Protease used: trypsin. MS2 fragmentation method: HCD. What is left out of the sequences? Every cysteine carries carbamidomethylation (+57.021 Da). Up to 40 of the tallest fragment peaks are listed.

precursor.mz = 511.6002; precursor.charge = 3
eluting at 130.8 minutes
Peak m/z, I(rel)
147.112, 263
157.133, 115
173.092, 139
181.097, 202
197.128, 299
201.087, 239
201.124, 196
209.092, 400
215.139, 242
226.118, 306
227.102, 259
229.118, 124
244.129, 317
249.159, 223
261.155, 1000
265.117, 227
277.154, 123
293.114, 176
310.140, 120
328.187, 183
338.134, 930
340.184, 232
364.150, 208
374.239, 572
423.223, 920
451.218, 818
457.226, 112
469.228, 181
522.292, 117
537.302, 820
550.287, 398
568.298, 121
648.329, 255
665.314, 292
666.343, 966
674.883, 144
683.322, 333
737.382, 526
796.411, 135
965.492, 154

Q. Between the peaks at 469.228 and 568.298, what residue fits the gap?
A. A gap of 99.070 fits valine (V), residue mass 99.068.

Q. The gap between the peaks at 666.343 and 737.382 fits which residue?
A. That is a gap of 71.039, so it matches alanine (A) (residue mass 71.037).

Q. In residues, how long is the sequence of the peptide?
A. Length: 13 residues.

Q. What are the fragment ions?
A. y_1 +K at 147.112, y_2 +N at 261.155, y_3 +L at 374.239, y_4 +Y at 537.302, y_5 +E at 666.343, y_6 +A at 737.382, y_8 +DL at 965.492, b_2 +EP at 227.102, b_4 +EI at 469.228, b_5 +V at 568.298, b_6 +D at 683.322, b_7 +L at 796.411, y_2-NH3 at 244.129, y_5-H2O at 648.329, b_2-H2O at 209.092, b_3-H2O at 338.134, b_4-H2O at 451.218, b_5-H2O at 550.287, b_6-H2O at 665.314, int(AE-CO) at 173.092, int(AE) at 201.087, int(DL-CO) at 201.124, int(DL) at 229.118, int(YL-CO) at 249.159, int(EY-CO) at 265.117, int(YL) at 277.154, int(EY) at 293.114, int(IVD) at 328.187, int(PEI) at 340.184, int(AEY) at 364.150, int(EIVD) at 457.226

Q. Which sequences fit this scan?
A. EPEIVDLAEYLNK, probability 99%

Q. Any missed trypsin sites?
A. None present.

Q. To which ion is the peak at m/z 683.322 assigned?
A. mz=683.322; ion=b_6; description=the first 6 residues (EPEIVD), charge 1+